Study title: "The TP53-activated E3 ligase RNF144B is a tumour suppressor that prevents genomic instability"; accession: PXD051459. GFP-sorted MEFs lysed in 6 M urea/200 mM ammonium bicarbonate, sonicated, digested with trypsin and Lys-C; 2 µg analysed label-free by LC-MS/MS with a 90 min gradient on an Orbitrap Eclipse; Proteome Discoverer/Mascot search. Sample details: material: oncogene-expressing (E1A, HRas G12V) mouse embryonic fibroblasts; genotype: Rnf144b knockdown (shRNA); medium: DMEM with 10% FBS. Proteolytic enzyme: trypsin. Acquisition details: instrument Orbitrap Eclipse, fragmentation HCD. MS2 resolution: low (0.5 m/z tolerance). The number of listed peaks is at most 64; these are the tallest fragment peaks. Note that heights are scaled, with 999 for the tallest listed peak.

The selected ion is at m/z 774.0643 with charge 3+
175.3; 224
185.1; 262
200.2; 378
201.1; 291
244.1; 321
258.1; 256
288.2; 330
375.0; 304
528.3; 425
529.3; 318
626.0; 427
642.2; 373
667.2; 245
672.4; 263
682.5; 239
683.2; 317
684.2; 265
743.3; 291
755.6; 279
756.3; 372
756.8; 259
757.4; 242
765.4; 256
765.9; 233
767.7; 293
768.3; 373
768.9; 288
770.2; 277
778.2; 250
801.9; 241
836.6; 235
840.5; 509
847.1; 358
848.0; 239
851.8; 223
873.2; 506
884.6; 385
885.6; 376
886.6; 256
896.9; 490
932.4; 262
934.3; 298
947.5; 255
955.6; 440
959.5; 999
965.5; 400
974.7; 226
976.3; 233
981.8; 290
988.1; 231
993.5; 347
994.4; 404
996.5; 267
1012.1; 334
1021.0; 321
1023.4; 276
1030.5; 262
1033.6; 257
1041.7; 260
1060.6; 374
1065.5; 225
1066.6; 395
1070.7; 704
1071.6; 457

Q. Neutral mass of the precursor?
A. It comes to 2319.171 Da, via (m/z − 1.00728) × 3.

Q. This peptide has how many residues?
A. 20 residues in total.

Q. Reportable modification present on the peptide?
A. No modifications to list.

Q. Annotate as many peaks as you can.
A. 288.2 -> y2; 529.3 -> y4; 755.6 -> y6; 884.6 -> y7; 955.6 -> y8; 1070.7 -> y9; 996.5 -> y17++; 743.3 -> b7; 993.5 -> b9; 626.0 -> b11++; 683.2 -> b12++; 896.9 -> b16++; 976.3 -> b9-NH3; 768.3 -> parent-H2O+++; 1071.6 -> y9 isotope

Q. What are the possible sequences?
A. {"GRDPTSESYKEDAELLLQIR": "very high"}

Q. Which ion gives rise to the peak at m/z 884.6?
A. m/z 884.6 corresponds to y7, i.e. the last 7 residues (ELLLQIR), charge 1+.

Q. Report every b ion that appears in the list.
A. b7, b9, b11, b12 and b16.

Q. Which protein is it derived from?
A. SUMO-activating enzyme subunit 1 (Sae1, Q9R1T2), residues 258 to 277.

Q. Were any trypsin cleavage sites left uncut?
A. 2 altogether: after R2 and K10.